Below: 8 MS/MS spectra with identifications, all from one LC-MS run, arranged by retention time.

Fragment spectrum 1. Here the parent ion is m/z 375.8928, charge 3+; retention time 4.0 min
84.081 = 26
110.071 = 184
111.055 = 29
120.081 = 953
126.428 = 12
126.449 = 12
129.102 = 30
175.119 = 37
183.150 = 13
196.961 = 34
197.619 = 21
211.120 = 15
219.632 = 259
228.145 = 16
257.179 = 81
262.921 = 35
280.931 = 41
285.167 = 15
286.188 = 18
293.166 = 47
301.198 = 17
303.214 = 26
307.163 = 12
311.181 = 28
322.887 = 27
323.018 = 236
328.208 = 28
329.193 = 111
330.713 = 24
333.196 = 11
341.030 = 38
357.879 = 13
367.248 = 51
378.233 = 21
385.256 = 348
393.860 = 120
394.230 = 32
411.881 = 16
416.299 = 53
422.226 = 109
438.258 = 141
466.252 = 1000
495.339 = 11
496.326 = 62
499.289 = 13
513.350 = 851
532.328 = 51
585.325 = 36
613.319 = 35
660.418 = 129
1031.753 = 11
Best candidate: RATHFPLRK (prob. 99%)
Theoretical neutral mass: 1124.6567 Da
Mass error: -0.1 ppm
Explained intensity: 71%
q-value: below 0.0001
Protein: 60S ribosomal protein L35 (SMACR_04365, A0A8S9A0P2)
Neutral mass: 1124.657 Da
Residues the ladder does not order: R1-A2, R8-K9
Fragment annotation: 84.08 (imm. K-NH3), 110.07 (imm. H), 120.08 (imm. F), 129.10 (y1-H2O), 211.12 (b2-NH3), 228.15 (b2), 257.18 (y4^2), 286.19 (y2-NH3), 301.20 (a3), 303.21 (y2), 307.16 (b5^2), 311.18 (b3-H2O), 329.19 (b3), 330.71 (y5^2), 367.25 (internal PLR), 416.30 (y3), 438.26 (a4), 466.25 (b4), 495.34 (y4-H2O), 496.33 (y4-NH3), 513.35 (y4), 585.33 (a5), 613.32 (b5), 660.42 (y5)

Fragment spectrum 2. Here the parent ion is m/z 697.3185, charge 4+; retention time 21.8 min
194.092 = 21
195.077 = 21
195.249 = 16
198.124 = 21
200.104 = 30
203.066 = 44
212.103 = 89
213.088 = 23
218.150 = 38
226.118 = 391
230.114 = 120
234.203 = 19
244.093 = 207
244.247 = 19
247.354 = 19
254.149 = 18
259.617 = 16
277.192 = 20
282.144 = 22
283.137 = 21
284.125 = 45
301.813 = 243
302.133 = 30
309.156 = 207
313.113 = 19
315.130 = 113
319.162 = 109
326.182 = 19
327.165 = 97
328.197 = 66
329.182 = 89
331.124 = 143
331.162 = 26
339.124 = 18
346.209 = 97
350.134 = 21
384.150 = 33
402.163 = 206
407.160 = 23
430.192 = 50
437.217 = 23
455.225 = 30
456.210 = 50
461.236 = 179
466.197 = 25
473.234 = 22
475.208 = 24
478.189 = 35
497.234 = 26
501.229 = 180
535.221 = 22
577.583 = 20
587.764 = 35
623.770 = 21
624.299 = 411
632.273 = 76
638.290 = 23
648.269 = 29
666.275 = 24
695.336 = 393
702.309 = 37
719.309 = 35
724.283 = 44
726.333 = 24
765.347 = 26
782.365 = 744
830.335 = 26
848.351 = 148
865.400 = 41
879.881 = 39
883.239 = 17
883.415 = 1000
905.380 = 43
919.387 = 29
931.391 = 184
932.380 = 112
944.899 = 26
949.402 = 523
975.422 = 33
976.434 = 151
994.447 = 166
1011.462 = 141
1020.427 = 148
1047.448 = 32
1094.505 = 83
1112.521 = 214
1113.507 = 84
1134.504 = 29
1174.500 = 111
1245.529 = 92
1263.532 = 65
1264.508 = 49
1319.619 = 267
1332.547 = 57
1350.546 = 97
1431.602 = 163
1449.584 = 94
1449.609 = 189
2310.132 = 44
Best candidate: VSDQAPQGPHDSETPQTQTSAYDQAK (prob. 99%)
Theoretical neutral mass: 2785.2427 Da
Mass error: +0.8 ppm
Explained intensity: 68%
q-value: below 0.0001
Protein: BTB domain-containing protein (SMACR_07310, A0A8S8ZHR1)
Neutral mass: 2785.245 Da
Residues the ladder does not order: V1-D3, P6-Q7, G8-T14, P15-Q16, A25-K26
Fragment annotation: 198.12 (internal PQ-CO), 200.10 (internal QA), 203.07 (internal SD), 212.10 (internal QT-H2O), 218.15 (y2), 226.12 (internal PQ), 230.11 (internal QT), 244.09 (internal DQ), 284.13 (b3-H2O), 302.13 (b3), 309.16 (internal TPQ-H2O), 313.11 (internal SDQ-H2O), 315.13 (internal DQA), 327.17 (internal TPQ), 328.20 (y3-H2O), 329.18 (y3-NH3), 331.12 (internal SDQ), 331.16 (internal TQT), 346.21 (y3), 350.13 (internal AYD), 402.16 (internal SDQA), 430.19 (b4), 455.23 (internal PQTQ), 456.21 (internal ETPQ), 461.24 (y4), 473.23 (a5), 478.19 (internal AYDQ), 497.23 (y9-H2O^2), 501.23 (b5), 624.30 (y5), 632.27 (internal PQGPHD), 666.28 (b13-NH3^2), 695.34 (y6), 726.33 (b7), 765.35 (b8-H2O), 782.37 (y7), 865.40 (y8-H2O), 879.88 (b17-NH3^2), 883.42 (y8), 994.45 (y9-NH3), 1011.46 (y9), 1094.51 (y10-H2O), 1112.52 (y10), 1134.50 (y21-H2O^2), 1319.62 (y12-H2O), 1431.60 (b14-H2O), 1449.61 (b14)

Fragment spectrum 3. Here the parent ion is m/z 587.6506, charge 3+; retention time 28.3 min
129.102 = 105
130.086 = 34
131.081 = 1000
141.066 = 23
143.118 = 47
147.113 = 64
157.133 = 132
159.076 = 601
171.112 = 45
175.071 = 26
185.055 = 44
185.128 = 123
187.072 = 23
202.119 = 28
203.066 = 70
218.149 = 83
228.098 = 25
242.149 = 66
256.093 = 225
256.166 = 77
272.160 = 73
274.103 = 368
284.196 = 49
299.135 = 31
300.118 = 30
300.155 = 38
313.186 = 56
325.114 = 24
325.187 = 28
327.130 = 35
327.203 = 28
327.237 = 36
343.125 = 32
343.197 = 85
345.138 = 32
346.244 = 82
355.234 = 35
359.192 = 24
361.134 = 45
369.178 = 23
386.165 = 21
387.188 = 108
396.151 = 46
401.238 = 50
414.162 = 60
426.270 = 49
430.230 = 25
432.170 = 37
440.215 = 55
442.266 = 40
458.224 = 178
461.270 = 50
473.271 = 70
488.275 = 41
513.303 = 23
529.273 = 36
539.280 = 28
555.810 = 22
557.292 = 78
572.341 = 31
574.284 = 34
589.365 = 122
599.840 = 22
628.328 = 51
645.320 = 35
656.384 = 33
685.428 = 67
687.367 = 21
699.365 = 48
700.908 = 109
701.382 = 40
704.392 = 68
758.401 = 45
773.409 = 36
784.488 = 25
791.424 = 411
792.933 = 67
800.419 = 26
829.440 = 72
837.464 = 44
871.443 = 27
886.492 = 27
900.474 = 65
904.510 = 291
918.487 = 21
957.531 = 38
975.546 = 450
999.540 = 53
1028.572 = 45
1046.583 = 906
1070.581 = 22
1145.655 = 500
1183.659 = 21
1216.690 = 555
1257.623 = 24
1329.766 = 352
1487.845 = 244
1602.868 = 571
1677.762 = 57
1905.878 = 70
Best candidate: SADSALAVAAISDKDKAK (prob. 99%)
Theoretical neutral mass: 1759.9316 Da
Mass error: -0.9 ppm
Explained intensity: 83%
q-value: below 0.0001
Protein: peptidylprolyl isomerase (SMACR_06278, A0A8S9A301)
Neutral mass: 1759.930 Da
Residues the ladder does not order: none
Fragment annotation: 129.10 (y1-H2O), 130.09 (y1-NH3), 131.08 (a2), 141.07 (b2-H2O), 143.12 (internal AV-CO), 147.11 (y1), 157.13 (internal AL-CO), 159.08 (b2), 171.11 (internal AV), 175.07 (internal DS-CO), 185.06 (internal DS-H2O), 185.13 (internal AL), 187.07 (internal AD), 203.07 (internal DS), 218.15 (y2), 242.15 (internal AVA), 256.09 (b3-H2O), 256.17 (internal ALA), 272.16 (internal SAL), 274.10 (b3), 284.20 (internal LAV), 313.19 (internal AVAA), 343.13 (b4-H2O), 343.20 (internal SALA), 345.14 (internal ADSA), 346.24 (y3), 355.23 (internal ALAV), 361.13 (b4), 387.19 (internal DSAL), 414.16 (b5-H2O), 432.17 (b5), 461.27 (y4), 488.28 (y9^2), 572.34 (y5-NH3), 589.37 (y5), 599.84 (y12-H2O^2), 656.38 (y13-H2O^2), 687.37 (y6-NH3), 700.91 (y14^2), 704.39 (y6), 773.41 (y7-H2O), 791.42 (y7), 792.93 (y16-H2O^2), 837.46 (y17^2), 886.49 (y8-H2O), 904.51 (y8), 957.53 (y9-H2O), 975.55 (y9), 1028.57 (y10-H2O), 1046.58 (y10), 1145.66 (y11), 1216.69 (y12), 1329.77 (y13), 1487.85 (y15), 1602.87 (y16)

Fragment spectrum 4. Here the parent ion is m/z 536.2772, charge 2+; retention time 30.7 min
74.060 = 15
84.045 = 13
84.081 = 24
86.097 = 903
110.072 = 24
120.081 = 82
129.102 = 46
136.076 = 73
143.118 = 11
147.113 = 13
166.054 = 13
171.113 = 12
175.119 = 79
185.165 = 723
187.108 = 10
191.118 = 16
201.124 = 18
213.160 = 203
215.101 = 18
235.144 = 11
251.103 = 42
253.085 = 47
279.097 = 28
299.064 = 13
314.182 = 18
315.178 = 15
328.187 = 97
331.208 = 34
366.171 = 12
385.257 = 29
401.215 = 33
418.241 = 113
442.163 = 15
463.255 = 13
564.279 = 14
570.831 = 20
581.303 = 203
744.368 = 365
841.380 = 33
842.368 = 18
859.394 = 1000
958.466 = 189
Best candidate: IVDYYSGVR (prob. 99%)
Theoretical neutral mass: 1070.5397 Da
Mass error: +0.2 ppm
Explained intensity: 90%
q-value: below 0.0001
Protein: Ecp2 effector protein-like domain-containing protein (SMACR_04118, A0A8S8ZK59)
Neutral mass: 1070.540 Da
Residues the ladder does not order: G7-V8
Fragment annotation: 86.10 (imm. L/I), 136.08 (imm. Y), 175.12 (y1), 185.17 (a2), 187.11 (internal VD-CO), 213.16 (b2), 215.10 (internal VD), 251.10 (internal YS), 279.10 (internal DY), 314.18 (y3-NH3), 328.19 (b3), 331.21 (y3), 401.22 (y4-NH3), 418.24 (y4), 442.16 (internal DYY), 564.28 (y5-NH3), 581.30 (y5), 744.37 (y6), 841.38 (y7-H2O), 842.37 (y7-NH3), 859.39 (y7), 958.47 (y8)

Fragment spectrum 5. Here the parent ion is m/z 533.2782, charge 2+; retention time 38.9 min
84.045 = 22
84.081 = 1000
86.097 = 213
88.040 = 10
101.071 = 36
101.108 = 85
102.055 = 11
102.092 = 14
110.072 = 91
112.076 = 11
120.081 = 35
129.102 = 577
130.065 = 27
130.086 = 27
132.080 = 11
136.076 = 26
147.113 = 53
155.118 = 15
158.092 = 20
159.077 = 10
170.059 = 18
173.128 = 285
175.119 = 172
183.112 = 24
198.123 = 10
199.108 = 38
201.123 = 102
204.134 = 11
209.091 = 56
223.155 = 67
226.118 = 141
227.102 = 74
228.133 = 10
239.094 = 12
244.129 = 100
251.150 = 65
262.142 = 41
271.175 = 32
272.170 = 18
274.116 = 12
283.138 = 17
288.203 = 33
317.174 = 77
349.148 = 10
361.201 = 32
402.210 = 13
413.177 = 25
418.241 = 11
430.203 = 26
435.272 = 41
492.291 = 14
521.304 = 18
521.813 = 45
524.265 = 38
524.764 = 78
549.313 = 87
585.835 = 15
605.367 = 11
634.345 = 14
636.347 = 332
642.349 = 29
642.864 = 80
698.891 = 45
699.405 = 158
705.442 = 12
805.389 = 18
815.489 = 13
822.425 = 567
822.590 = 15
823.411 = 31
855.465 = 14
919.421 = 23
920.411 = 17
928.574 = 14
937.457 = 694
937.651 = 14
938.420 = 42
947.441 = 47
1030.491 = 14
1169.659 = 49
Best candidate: KDWSNFLR (prob. 99%)
Theoretical neutral mass: 1064.5403 Da
Mass error: +1.4 ppm
Explained intensity: 59%
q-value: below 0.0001
Protein: Vacuolar protein sorting-associated protein (SMACR_09548, A0A8S8ZY54)
Neutral mass: 1064.542 Da
Residues the ladder does not order: none
Fragment annotation: 84.08 (imm. K-NH3), 86.10 (imm. L/I), 88.04 (imm. D), 101.11 (a1), 120.08 (imm. F), 158.09 (y1-NH3), 175.12 (y1), 226.12 (b2-H2O), 227.10 (b2-NH3), 244.13 (b2), 271.18 (y2-NH3), 274.12 (internal WS), 288.20 (y2), 349.15 (internal SNF), 402.21 (a3), 418.24 (y3-NH3), 435.27 (y3), 524.76 (parent-NH3^2), 549.31 (y4), 636.35 (y5), 822.43 (y6), 937.46 (y7)

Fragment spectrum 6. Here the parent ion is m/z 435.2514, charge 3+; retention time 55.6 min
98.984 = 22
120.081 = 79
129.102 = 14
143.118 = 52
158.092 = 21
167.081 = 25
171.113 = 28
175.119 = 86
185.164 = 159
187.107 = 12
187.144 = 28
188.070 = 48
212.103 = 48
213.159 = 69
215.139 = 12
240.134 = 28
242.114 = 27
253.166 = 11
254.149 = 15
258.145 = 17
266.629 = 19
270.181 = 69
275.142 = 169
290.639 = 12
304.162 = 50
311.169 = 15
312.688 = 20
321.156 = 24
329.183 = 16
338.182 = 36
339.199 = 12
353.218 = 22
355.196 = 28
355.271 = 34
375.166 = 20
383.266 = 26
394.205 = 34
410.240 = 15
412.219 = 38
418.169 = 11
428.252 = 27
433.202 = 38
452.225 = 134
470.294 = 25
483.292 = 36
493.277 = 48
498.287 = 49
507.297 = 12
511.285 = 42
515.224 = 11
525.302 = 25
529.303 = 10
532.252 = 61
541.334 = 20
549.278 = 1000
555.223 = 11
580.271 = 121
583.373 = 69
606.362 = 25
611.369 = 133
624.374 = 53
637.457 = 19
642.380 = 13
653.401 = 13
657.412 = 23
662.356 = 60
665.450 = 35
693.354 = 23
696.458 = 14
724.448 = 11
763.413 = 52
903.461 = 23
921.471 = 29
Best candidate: IVGLSATLPNYR (prob. 99%)
Theoretical neutral mass: 1302.7296 Da
Mass error: +2.1 ppm
Explained intensity: 65%
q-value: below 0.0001
Protein: RNA helicase (SMACR_04342, A0A8S9A3V3)
Neutral mass: 1302.732 Da
Residues the ladder does not order: I1-V2
Fragment annotation: 143.12 (internal GL-CO), 158.09 (y1-NH3), 171.11 (internal GL), 175.12 (y1), 185.16 (a2), 187.14 (internal TL-CO), 212.10 (internal PN), 213.16 (b2), 215.14 (internal TL), 240.13 (internal GLS-H2O), 258.15 (internal GLS), 266.63 (y4-NH3^2), 270.18 (b3), 275.14 (y4^2), 321.16 (y2-NH3), 329.18 (internal GLSA), 338.18 (y2), 355.27 (a4), 375.17 (internal PNY), 383.27 (b4), 452.23 (y3), 470.29 (b5), 532.25 (y4-NH3), 541.33 (b6), 549.28 (y4), 624.37 (b7-H2O), 642.38 (b7), 662.36 (y5), 763.41 (y6), 903.46 (y8-H2O), 921.47 (y8)

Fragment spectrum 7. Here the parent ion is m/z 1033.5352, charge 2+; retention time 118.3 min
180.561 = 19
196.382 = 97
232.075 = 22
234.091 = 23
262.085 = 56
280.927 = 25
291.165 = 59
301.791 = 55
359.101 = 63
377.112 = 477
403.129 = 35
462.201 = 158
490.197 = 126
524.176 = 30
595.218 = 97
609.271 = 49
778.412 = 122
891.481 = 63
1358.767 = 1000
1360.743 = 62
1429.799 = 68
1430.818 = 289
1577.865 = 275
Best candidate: C(cam)TDIFAPGLSILSTWIGSK (prob. 90%)
Theoretical neutral mass: 2065.0554 Da
Mass error: +0.2 ppm
Explained intensity: 68%
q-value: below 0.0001
Protein: Uncharacterized protein (SMACR_01351, A0A8S8ZR45)
Neutral mass: 2065.056 Da
Residues the ladder does not order: C1-T2, P7-I11, S13-I16, G17-K19
Fragment annotation: 234.09 (a2), 262.09 (b2), 291.17 (y3), 359.10 (b3-H2O), 377.11 (b3), 462.20 (a4), 490.20 (b4), 778.41 (y7), 891.48 (y8), 1358.77 (y13), 1429.80 (y14)

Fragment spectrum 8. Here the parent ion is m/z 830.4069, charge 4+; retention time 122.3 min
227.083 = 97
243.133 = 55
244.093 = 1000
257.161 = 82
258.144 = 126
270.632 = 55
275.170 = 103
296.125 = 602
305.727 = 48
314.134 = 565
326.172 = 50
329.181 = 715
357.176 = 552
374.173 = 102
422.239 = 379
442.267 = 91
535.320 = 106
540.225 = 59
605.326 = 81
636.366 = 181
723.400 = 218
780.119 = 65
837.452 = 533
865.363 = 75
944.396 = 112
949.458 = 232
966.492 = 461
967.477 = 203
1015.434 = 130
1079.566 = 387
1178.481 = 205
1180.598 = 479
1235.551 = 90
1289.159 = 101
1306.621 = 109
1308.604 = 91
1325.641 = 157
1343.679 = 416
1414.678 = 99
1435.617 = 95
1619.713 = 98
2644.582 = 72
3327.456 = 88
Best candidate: (ac)-SNLPSEPEFEQAYKELAYTLENSTLFQK (prob. 90%)
Theoretical neutral mass: 3317.5980 Da
Mass error: +0.2 ppm
Explained intensity: 78%
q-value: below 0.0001
Protein: Glutamate dehydrogenase (SMACR_07546, A0A8S9A0U9)
Neutral mass: 3317.598 Da
Residues the ladder does not order: S1-N2, P4-A17, Q27-K28
Fragment annotation: 243.13 (internal EL), 244.09 (b2), 257.16 (y2-H2O), 258.14 (y2-NH3), 275.17 (y2), 296.13 (internal PSE-H2O), 314.13 (internal PSE), 329.18 (a3), 357.18 (b3), 374.17 (internal PEF), 422.24 (y3), 442.27 (internal KELA), 535.32 (y4), 540.23 (internal PSEPE), 636.37 (y5), 723.40 (y6), 837.45 (y7), 949.46 (y8-NH3), 966.49 (y8), 1079.57 (y9), 1180.60 (y10), 1343.68 (y11)

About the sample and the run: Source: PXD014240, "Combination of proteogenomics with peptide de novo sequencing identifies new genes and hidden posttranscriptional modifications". The sample analysed here came from Sordaria macrospora. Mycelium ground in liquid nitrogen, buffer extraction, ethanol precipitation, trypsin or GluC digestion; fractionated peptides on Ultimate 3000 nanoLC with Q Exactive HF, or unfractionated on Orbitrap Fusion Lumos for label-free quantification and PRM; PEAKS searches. Recorded for this sample: strain: R19027 (wild type); genotype: wild type; genome: PRJNA391581; material: mycelium; time: 7 days; medium: BMM liquid medium; method: trypsin digestion, pH 8. Proteolytic enzyme: trypsin.